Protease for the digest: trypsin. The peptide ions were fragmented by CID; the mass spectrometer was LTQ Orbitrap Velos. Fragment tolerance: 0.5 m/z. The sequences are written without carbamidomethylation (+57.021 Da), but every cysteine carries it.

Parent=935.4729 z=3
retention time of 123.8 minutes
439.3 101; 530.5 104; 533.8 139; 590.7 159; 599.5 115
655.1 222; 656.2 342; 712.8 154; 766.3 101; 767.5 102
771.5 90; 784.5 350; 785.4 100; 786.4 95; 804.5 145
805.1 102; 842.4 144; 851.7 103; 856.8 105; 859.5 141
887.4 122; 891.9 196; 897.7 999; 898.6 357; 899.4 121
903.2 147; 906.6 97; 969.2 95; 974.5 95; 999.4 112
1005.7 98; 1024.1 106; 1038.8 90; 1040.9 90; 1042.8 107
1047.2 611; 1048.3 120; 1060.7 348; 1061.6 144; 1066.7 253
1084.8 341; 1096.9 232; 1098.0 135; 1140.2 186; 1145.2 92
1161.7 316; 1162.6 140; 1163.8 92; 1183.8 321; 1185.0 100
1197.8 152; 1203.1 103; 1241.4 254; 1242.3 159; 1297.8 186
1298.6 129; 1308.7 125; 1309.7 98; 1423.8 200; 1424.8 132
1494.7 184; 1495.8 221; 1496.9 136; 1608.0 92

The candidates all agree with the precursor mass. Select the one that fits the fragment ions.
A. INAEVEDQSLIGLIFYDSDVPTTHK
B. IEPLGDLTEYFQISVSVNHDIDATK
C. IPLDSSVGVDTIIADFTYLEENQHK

C

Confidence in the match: 99%
Fragment annotation: {"897.7": "y(7)", "1047.2": "y(18)^2", "898.6": "y(7) M+1", "784.5": "y(6)", "1060.7": "y(8)", "656.2": "b(13)^2", "1084.8": "b(11)", "1183.8": "y(21)^2", "1161.7": "y(9)", "1241.4": "y(22)^2", "1066.7": "b(11)-H2O or b(20)-H2O^2", "1096.9": "y(19)^2", "655.1": "y(10)^2", "1423.8": "y(11)", "1297.8": "y(23)^2", "1140.2": "y(20)^2 or b(21)^2", "1494.7": "y(12)", "590.7": "b(12)-H2O^2", "712.8": "y(11)^2 or b(7)", "1197.8": "b(12)", "804.5": "y(13)^2", "1061.6": "y(8) M+1", "1162.6": "y(9) M+1", "1424.8": "y(11) M+1", "1308.7": "y(10)", "599.5": "b(12)^2", "767.5": "y(6)-NH3", "439.3": "b(4)", "785.4": "y(6) M+1", "1309.7": "y(10) M+1", "969.2": "y(16)^2", "1608.0": "y(13)"}